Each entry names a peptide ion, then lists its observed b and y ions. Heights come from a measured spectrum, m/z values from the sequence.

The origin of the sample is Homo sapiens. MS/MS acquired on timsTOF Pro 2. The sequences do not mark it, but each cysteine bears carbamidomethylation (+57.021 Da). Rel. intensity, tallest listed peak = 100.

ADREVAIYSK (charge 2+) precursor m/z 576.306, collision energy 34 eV
(397.208, 44) [y3]
(510.292, 43) [y4]
(571.283, 31) [b5]
(581.329, 28) [y5]
(642.321, 44) [b6]
(755.405, 100) [b7]
(809.440, 13) [y7]
(918.468, 79) [b8]
(1005.500, 19) [b9]

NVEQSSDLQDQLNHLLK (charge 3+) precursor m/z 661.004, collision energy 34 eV
(471.220, 37) [b4]
(510.340, 31) [y4]
(554.809, 88) [y9 2+]
(611.351, 30) [y10 2+]
(624.383, 100) [y5]
(668.865, 35) [y11 2+]
(712.381, 37) [y12 2+]
(737.467, 16) [y6]
(755.897, 76) [y13 2+]
(760.311, 38) [b7]
(819.926, 25) [y14 2+]
(865.525, 27) [y7]
(884.447, 47) [y15 2+]
(980.552, 43) [y8]
(1108.611, 10) [y9]
(1221.695, 25) [y10]
(1510.786, 11) [y13]

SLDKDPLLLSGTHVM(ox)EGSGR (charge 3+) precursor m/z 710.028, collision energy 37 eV
(316.150, 48) [b3]
(376.194, 88) [y4]
(444.245, 61) [b4]
(444.703, 66) [y8 2+]
(498.292, 50) [b9 2+]
(505.237, 32) [y5]
(559.272, 70) [b5]
(567.254, 76) [y11 2+]
(623.796, 66) [y12 2+]
(652.272, 54) [y6]
(680.338, 73) [y13 2+]
(689.372, 77) [b13 2+]
(736.880, 81) [y14 2+]
(751.340, 66) [y7]
(769.409, 100) [b7]
(785.406, 66) [y15 2+]
(842.920, 74) [y16 2+]
(876.945, 66) [b16 2+]
(882.493, 32) [b8]
(888.399, 16) [y8]
(906.967, 56) [y17 2+]
(948.972, 79) [b18 2+]
(964.481, 16) [y18 2+]
(989.447, 31) [y9]
(995.577, 34) [b9]
(1046.468, 50) [y10]
(1082.609, 70) [b10]
(1133.500, 37) [y11]
(1240.678, 29) [b12]

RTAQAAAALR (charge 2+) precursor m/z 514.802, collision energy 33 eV
(457.252, 66) [b4]
(572.352, 100) [y6]
(700.410, 95) [y7]
(771.447, 89) [y8]
(872.495, 18) [y9]

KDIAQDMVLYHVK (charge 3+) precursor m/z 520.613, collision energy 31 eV
(357.213, 82) [b3]
(383.240, 100) [y3]
(428.250, 90) [b4]
(445.252, 65) [y7 2+]
(546.303, 93) [y4]
(556.309, 34) [b5]
(657.829, 80) [b11 2+]
(659.388, 59) [y5]
(671.336, 63) [b6]
(716.369, 81) [y12 2+]
(758.456, 50) [y6]
(802.376, 55) [b7]
(889.496, 35) [y7]
(901.445, 83) [b8]
(1004.523, 85) [y8]
(1014.529, 38) [b9]
(1177.592, 56) [b10]

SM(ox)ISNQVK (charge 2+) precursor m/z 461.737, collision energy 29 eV
(488.283, 25) [y4]
(575.315, 55) [y5]
(677.292, 29) [b6]
(688.399, 100) [y6]
(776.361, 35) [b7]

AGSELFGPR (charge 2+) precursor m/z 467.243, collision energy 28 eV
(272.172, 47) [y2]
(329.193, 50) [y3]
(476.262, 100) [y4]
(589.346, 30) [y5]
(718.388, 23) [y6]
(805.420, 43) [y7]
(862.442, 50) [y8]

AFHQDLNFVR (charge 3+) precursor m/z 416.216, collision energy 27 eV
(356.172, 100) [b3]
(421.256, 91) [y3]
(484.230, 82) [b4]
(535.299, 86) [y4]
(599.257, 33) [b5]
(648.383, 48) [y5]
(712.341, 68) [b6]
(763.410, 96) [y6]
(973.453, 64) [b8]

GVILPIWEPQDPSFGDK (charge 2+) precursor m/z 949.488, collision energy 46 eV
(270.181, 66) [b3]
(383.265, 47) [b4]
(466.230, 48) [y4]
(480.318, 100) [b5]
(593.402, 31) [b6]
(650.314, 41) [y6]
(765.341, 39) [y7]
(779.481, 6) [b7]
(908.524, 50) [b8]
(990.453, 83) [y9]
(1119.495, 52) [y10]
(1133.635, 29) [b10]
(1305.575, 16) [y11]
(1418.659, 41) [y12]
(1515.711, 39) [y13]

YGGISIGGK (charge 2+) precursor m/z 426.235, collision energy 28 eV
(261.156, 100) [y3]
(278.114, 24) [b3]
(391.198, 14) [b4]
(461.272, 24) [y5]
(574.356, 25) [y6]
(631.377, 23) [y7]
(688.399, 35) [y8]
(705.357, 20) [b8]